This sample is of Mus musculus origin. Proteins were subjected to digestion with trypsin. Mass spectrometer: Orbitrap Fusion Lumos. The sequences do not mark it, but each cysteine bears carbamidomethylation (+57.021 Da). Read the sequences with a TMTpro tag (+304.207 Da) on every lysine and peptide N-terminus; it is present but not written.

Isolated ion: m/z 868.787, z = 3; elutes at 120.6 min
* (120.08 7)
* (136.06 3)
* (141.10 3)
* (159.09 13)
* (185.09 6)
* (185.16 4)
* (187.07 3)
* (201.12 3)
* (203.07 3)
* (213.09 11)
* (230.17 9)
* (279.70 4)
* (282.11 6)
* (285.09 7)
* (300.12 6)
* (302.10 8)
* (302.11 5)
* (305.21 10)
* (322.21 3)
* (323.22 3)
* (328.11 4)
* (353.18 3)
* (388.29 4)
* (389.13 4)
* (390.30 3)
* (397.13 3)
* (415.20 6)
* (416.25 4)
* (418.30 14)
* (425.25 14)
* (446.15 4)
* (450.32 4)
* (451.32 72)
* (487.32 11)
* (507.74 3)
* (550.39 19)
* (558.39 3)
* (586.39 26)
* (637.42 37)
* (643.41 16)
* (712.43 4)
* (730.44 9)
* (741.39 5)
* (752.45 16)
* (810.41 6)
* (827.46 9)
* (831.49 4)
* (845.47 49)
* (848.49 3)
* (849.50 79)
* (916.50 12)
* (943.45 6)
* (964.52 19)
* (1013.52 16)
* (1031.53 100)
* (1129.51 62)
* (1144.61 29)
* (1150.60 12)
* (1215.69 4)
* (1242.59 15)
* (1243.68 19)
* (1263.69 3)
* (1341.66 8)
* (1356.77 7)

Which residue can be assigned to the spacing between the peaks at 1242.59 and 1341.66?
Observed difference: 99.07. Matching residue: valine (V). Residue mass: 99.07.

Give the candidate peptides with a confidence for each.
IS[Phospho]VGSDADLVIWDPDSVK (confident)

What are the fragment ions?
451.32 -> y1, 550.39 -> y2, 637.42 -> y3, 752.45 -> y4, 849.50 -> y5, 425.25 -> y5 2+, 964.52 -> y6, 1150.60 -> y7, 1263.69 -> y8, 418.30 -> b1, 741.39 -> b4, 943.45 -> b6, 1129.51 -> b8, 1242.59 -> b9, 1341.66 -> b10, 831.49 -> y5-H2O, 416.25 -> y5-H2O 2+, 487.32 -> b2-H3PO4, 586.39 -> b3-H3PO4, 643.41 -> b4-H3PO4, 730.44 -> b5-H3PO4, 810.41 -> b5-H2O, 845.47 -> b6-H3PO4, 916.50 -> b7-H3PO4, 1031.53 -> b8-H3PO4, 1144.61 -> b9-H3PO4, 1243.68 -> b10-H3PO4, 1356.77 -> b11-H3PO4, 390.30 -> a1, 185.09 -> int. DP-CO, 187.07 -> int. DA, 203.07 -> int. SD, 213.09 -> int. DP, 282.11 -> int. PDS-H2O, 300.12 -> int. PDS, 302.10 -> int. DAD, 302.11 -> int. WD, 328.11 -> int. DPD, 389.13 -> int. SDAD, 415.20 -> int. IWD, 159.09 -> W immonium, 305.21 -> cleaved tag

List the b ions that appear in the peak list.
b1, b4, b6, b8, b9 and b10.

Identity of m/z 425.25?
m/z 425.25: y5 2+, the last 5 residues (PDSVK), charge 2+.